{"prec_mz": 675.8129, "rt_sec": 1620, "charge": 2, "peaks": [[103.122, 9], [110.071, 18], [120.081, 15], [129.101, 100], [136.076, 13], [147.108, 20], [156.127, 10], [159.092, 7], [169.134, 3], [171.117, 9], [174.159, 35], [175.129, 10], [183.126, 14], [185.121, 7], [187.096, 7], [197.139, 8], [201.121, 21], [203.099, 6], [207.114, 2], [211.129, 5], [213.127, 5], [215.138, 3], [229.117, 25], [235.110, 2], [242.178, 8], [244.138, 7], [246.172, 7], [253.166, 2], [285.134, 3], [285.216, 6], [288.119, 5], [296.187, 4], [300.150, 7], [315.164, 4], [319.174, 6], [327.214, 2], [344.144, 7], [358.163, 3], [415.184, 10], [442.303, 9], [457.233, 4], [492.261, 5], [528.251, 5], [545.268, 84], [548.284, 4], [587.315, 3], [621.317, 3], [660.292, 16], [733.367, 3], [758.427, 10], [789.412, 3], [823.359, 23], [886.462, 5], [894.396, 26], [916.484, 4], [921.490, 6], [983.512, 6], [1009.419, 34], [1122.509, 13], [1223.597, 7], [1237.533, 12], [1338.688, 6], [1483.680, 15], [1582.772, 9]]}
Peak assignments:
| m/z | ion |
|---|---|
| 319.17 | y3 +SGR |
| 545.27 | y5 +PE |
| 660.29 | y6 +D |
| 823.36 | y7 +Y |
| 894.40 | y8 +A |
| 1009.42 | y9 +D |
| 1122.51 | y10 +I |
| 1237.53 | y11 +D |
| 229.12 | b2 +ID |
| 457.23 | b4 +ID |
| 528.25 | y5-NH3 |
| 201.12 | a2 |
| 344.14 | DID internal |
| 415.18 | DIDA internal |
| 136.08 | imm(Y) |
Peptide call: IDIDAYDPESGR (99%)
Precursor mass error: +1.0 ppm | Explained intensity: 40% | Cleavages seen: 8 of 11 | Measured neutral mass: 1349.611 Da | Order not shown by the fragments: P8-E9, S10-R12

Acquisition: Peptides were produced with trypsin as the protease.